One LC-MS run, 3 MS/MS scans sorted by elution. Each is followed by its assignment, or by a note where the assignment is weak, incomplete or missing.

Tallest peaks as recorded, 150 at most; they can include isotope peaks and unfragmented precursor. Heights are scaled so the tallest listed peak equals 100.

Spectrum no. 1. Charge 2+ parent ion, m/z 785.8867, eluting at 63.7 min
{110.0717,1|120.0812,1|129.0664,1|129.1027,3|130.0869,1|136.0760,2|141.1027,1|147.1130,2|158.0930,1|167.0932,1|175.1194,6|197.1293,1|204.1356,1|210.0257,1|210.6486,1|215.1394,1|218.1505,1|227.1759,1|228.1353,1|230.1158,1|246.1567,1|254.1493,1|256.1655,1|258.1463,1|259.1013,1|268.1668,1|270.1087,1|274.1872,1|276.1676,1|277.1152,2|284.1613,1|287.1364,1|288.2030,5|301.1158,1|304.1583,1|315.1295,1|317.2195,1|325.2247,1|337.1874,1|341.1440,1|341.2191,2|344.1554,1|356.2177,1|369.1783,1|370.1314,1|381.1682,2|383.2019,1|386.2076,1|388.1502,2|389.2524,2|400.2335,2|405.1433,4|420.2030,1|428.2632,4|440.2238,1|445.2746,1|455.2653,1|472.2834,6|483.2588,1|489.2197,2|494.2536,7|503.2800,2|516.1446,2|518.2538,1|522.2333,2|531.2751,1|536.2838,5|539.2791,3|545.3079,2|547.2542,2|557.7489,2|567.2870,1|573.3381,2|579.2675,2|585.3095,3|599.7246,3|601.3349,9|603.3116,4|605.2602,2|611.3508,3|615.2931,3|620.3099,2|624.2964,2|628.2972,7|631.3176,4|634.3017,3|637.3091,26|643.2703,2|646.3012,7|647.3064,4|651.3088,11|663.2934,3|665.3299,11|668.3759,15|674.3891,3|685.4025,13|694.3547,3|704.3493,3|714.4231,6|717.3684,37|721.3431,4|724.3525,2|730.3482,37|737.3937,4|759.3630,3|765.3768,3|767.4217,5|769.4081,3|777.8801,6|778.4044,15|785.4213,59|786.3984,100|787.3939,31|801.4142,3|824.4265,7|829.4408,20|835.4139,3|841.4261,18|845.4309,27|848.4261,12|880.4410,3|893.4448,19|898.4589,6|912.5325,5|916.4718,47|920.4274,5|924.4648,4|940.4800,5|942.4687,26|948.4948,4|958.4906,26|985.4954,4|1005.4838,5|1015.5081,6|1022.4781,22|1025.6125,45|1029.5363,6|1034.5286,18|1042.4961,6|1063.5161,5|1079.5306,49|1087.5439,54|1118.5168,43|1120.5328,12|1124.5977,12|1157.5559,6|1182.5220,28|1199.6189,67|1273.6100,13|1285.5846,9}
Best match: M[Oxidation]SVRDHDPEVLTR
Confidence in the match: speculative, 30%
Not ruled out: another sequence or form, fair, 70%
Identified fragments: imm. H 110.0717 | y1-NH3 158.0930 | y1 175.1194 | y2 276.1676 | y3 389.2524 | y6 714.4231 | y7 829.4408 | y8-H2O 948.4948 | y9-H2O 1063.5161 | b10 1182.5220

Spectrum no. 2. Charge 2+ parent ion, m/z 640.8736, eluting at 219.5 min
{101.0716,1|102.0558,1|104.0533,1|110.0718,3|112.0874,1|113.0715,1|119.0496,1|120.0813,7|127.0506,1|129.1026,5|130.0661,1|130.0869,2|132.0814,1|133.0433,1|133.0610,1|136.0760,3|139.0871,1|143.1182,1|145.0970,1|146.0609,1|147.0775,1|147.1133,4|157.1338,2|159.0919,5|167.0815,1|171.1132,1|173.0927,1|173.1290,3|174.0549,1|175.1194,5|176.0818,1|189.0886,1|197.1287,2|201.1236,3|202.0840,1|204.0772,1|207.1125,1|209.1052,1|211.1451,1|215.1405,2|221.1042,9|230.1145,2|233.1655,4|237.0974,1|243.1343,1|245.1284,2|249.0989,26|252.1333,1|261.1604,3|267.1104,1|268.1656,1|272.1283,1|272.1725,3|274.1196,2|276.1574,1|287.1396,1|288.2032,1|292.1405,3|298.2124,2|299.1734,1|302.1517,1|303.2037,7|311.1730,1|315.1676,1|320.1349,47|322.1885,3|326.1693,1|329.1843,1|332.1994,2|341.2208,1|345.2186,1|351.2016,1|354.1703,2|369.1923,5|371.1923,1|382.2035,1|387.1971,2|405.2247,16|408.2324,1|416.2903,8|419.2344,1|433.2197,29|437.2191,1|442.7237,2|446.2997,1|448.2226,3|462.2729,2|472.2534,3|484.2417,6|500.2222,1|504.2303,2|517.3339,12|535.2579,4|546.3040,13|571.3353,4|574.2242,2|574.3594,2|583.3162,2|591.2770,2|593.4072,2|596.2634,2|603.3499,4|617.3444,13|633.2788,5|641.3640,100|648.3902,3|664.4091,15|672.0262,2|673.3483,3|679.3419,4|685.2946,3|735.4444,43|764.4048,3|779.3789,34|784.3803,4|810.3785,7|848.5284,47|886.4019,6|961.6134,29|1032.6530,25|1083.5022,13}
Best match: not identified

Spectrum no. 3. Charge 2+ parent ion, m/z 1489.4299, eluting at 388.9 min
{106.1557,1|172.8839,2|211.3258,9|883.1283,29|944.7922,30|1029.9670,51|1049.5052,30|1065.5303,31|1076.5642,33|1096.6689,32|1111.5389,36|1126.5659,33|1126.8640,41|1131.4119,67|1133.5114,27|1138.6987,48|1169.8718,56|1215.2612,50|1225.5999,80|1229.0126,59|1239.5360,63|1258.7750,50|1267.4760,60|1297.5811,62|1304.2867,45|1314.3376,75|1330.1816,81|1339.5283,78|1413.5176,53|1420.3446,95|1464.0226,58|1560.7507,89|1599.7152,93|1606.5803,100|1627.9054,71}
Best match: no confident match

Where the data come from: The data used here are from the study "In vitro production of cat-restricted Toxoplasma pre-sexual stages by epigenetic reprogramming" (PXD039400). The study's record names Homo sapiens and Toxoplasma gondii RH. Protease: trypsin. MS/MS acquired on Q Exactive HF.